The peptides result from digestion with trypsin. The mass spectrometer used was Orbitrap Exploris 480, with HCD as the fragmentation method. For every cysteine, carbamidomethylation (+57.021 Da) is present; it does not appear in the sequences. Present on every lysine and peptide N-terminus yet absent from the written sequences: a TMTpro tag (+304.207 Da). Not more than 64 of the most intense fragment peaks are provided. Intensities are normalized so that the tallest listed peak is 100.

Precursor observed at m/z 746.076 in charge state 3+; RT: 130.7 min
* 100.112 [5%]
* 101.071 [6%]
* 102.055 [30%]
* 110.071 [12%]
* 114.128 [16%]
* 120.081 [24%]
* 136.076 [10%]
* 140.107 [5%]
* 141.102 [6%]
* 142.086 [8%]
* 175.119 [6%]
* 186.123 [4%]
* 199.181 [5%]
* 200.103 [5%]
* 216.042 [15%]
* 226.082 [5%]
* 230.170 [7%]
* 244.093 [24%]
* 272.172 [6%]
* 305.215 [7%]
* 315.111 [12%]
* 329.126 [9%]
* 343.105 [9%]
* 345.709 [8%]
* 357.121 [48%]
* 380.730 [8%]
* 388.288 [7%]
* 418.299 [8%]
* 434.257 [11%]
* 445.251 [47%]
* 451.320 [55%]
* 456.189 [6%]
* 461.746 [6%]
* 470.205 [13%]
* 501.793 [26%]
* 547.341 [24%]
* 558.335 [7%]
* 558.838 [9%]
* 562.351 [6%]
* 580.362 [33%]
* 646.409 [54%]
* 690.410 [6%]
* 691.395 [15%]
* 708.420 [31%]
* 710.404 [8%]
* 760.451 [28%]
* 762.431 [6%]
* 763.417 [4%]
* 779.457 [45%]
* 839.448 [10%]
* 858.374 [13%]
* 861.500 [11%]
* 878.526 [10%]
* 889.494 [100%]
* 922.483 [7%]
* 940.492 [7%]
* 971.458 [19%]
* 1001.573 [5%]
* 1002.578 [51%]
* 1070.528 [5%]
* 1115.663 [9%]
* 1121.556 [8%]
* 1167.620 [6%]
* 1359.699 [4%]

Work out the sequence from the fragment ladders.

The neutral mass of the precursor (m/z 746.076, 3+) is 2235.206 Da.

y ions: C-terminus first, starting mass water plus a proton (19.018):
y1 451.320: +432.302 = K(+304.21)
y2 580.362: +129.042 = E
y3 708.420: +128.058 = Q
y4 779.457: +71.037 = A
y5 878.526: +99.069 = V
y6 1121.556: +243.030 = Y(+79.97)
Remaining mass between the last y ion and MH+: 1114.66 = a gap (residues unknown)

With a proton (1.007) as the starting point, the b ladder from the N-terminus reads:
b1 434.257: +433.250 = E with the terminal +304.21
b2 547.341: +113.084 = L/I
b3 646.409: +99.068 = V
b4 760.451: +114.042 = N
b5 889.494: +129.043 = E
b6 1002.578: +113.084 = L/I
b7 1115.663: +113.085 = L/I

The sequence assigned to this spectrum is ELVNEIIY[Phospho]VAQEK, and its computed mass is 2235.205 Da. Note that the steps do not separate L from I.

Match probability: 99%
Assigned peaks:
- y1, 451.320
- y2, 580.362
- y3, 708.420
- y4, 779.457
- y5, 878.526
- y6, 1121.556
- b1, 434.257
- b2, 547.341
- b3, 646.409
- b4, 760.451
- b5, 889.494
- b6, 1002.578
- b7, 1115.663
- y2-H2O, 562.351
- y3-H2O, 690.410
- y3-NH3, 691.395
- y3-H2O(2+), 345.709
- y4-NH3, 762.431
- y5-NH3, 861.500
- internal AQ, 200.103
- internal NE-H2O, 226.082
- internal NE, 244.093
- internal Y[Phospho]V-CO, 315.111
- internal IY[Phospho]-CO, 329.126
- internal Y[Phospho]V, 343.105
- internal IY[Phospho], 357.121
- internal IY[Phospho]V, 456.189
- internal IIY[Phospho], 470.205
- imm Q, 101.071
- imm E, 102.055
- imm Y, 136.076
- imm Y(ph), 216.042
- whole tag, 305.215